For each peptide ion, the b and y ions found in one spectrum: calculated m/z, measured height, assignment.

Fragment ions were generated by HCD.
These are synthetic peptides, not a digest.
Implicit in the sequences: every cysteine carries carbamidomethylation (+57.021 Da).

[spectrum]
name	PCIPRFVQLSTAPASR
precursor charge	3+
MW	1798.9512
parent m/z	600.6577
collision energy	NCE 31
#m/z	Int.	Ion
175.119	10	y1
215.624	11	y4++
251.143	2	y5++
258.091	48	b2
371.175	13	b3
386.202	4	b6++
430.241	37	y4
435.736	5	b7++
499.766	41	b8++
501.278	17	y5
556.308	11	b9++
599.824	6	b10++
602.326	34	y6
666.873	2	y12++
689.358	51	y7
715.399	100	y13++
771.397	4	b6
771.941	74	y14++
802.442	23	y8
851.956	98	y15++
870.465	12	b7
930.500	8	y9
998.524	16	b8
1111.608	2	b9
1370.725	1	b12

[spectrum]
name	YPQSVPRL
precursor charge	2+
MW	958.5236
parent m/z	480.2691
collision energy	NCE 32
#m/z	Int.	Ion
132.102	5	y1
261.123	10	b2
288.203	3	y2
350.211	3	y6++
385.256	29	y3
389.182	2	b3
398.737	100	y7++
476.214	1	b4
484.324	11	y4
571.356	99	y5
699.415	89	y6
796.468	27	y7

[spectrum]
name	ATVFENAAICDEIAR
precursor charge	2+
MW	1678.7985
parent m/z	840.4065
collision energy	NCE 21
#m/z	Int.	Ion
173.092	4	b2
175.119	11	y1
246.156	20	y2
272.160	13	b3
359.240	9	y3
419.229	15	b4
488.283	7	y4
548.271	15	b5
603.310	15	y5
631.296	2	y11++
662.314	11	b6
704.830	43	y12++
733.352	30	b7
754.364	22	y13++
763.340	100	y6
804.389	17	b8
804.888	2	y14++
876.424	72	y7
917.473	17	b9
947.461	91	y8
1018.499	35	y9
1077.503	2	b10
1132.542	50	y10
1261.584	30	y11
1321.573	4	b12
1408.653	22	y12
1434.657	4	b13
1505.694	2	b14
1507.721	2	y13

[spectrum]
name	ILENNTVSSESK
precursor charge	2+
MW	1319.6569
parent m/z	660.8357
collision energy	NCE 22
#m/z	Int.	Ion
147.113	3	y1
227.175	64	b2
234.145	12	y2
356.218	16	b3
363.187	4	y3
450.219	10	y4
470.261	5	b4
537.251	38	y5
547.752	28	y10++
584.304	6	b5
604.294	34	y11++
636.320	18	y6
685.352	4	b6
737.368	16	y7
784.420	6	b7
851.411	14	y8
871.452	2	b8
965.453	37	y9
1087.527	3	b10
1094.496	100	y10
1174.559	1	b11
1207.580	12	y11

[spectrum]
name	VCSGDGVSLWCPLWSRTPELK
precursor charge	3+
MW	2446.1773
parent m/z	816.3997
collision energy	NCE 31
#m/z	Int.	Ion
147.113	12	y1
260.106	78	b2
260.197	29	y2
347.138	7	b3
486.292	23	y4
508.780	2	y8++
519.187	7	b5
576.208	10	b6
587.340	4	y5
613.848	27	y10++
675.277	4	b7
693.864	30	y11++
743.441	9	y6
786.903	40	y12++
830.473	30	y7
843.445	23	y13++
875.393	5	b9
886.961	94	y14++
936.495	14	y15++
965.006	48	y16++
1016.552	24	y8
1022.520	16	y17++
1051.030	35	y18++
1094.546	100	y19++
1129.636	5	y9
1174.562	12	y20++
1226.689	89	y10
1386.720	36	y11
1572.799	15	y12
1772.915	2	y14

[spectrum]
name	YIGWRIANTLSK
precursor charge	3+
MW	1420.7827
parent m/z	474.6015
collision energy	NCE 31
#m/z	Int.	Ion
147.113	9	y1
234.145	23	y2
277.155	4	b2
347.229	3	y3
448.277	1	y4
451.775	1	y8++
544.814	2	y9++
562.320	2	y5
573.325	100	y10++
629.867	23	y11++
633.357	2	y6
746.441	3	y7

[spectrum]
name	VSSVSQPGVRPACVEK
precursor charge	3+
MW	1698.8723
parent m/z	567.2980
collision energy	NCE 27
#m/z	Int.	Ion
147.113	2	y1
187.108	25	b2
274.140	3	b3
276.155	2	y2
556.798	21	y10++
620.827	6	y11++
664.343	60	y12++
703.344	1	y6
713.877	21	y13++
757.393	100	y14++
800.909	68	y15++
1112.588	5	y10

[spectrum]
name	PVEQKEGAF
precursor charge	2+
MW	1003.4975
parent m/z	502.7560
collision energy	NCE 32
#m/z	Int.	Ion
166.086	86	y1
197.128	88	b2
237.123	9	y2
326.171	24	b3
454.230	23	b4
551.282	61	y5
582.325	11	b5
679.341	34	y6
768.389	9	b7
808.384	100	y7
907.452	63	y8

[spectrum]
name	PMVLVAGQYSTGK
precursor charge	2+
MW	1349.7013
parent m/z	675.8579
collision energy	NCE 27
#m/z	Int.	Ion
147.113	1	y1
204.134	5	y2
229.101	80	b2
305.182	7	y3
328.169	84	b3
392.214	10	y4
441.253	60	b4
540.321	26	b5
555.277	10	y5
611.359	14	b6
668.380	2	b7
683.336	5	y6
740.357	58	y7
796.439	2	b8
811.394	100	y8
910.463	76	y9
959.502	2	b9
1023.547	69	y10
1046.534	2	b10
1122.615	52	y11
1253.656	11	y12